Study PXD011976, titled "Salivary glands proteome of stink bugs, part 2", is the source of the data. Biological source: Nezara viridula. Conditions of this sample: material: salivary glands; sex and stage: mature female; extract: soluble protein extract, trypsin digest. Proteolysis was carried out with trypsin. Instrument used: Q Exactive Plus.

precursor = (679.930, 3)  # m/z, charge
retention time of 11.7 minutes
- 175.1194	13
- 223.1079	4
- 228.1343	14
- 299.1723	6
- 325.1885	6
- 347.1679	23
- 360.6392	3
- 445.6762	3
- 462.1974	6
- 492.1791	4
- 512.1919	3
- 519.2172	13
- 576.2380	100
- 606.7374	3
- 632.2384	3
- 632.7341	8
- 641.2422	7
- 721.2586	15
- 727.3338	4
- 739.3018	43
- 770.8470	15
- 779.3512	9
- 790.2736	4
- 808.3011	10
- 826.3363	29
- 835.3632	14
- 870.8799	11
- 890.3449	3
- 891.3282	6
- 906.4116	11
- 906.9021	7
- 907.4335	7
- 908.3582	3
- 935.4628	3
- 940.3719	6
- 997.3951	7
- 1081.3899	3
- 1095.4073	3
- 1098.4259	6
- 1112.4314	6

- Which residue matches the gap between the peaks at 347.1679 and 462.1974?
  The peaks are 115.0295 apart, matching aspartate (D) with residue mass 115.0269.

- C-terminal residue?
  Arginine [R].

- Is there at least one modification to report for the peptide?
  Yes, it bears deamidation on N9.

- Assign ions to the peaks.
  175.1194 → y1 +R
347.1679 → y3 +GD
462.1974 → y4 +D
519.2172 → y5 +G
576.2380 → y6 +G
739.3018 → y7 +Y
826.3363 → y8 +S
940.3719 → y9 +N
997.3951 → y10 +G
1112.4314 → y11 +N[Deamidated]
891.3282 → y17²⁺
1098.4259 → b10
606.7374 → b11²⁺ +N
1095.4073 → y11-NH3
721.2586 → b6-NH3
360.6392 → b6-H2O²⁺
808.3011 → b7-NH3
908.3582 → b8-H2O
512.1919 → b9-H2O²⁺
1081.3899 → b10-NH3
641.2422 → b12-H2O²⁺

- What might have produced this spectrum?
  {"QQNHDDSTN[Deamidated]GNSYGGDGDR": "probable, 95%"}

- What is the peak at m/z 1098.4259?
  You are looking at b10 at m/z 1098.4259, which corresponds to the first 10 residues (QQNHDDSTNG), charge 1+.

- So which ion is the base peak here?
  The ion y6 gives the peak at m/z 576.2380; it corresponds to the last 6 residues (GGDGDR), charge 1+.

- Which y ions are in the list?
  y1, y3, y4, y5, y6, y7, y8, y9, y10, y11 and y17.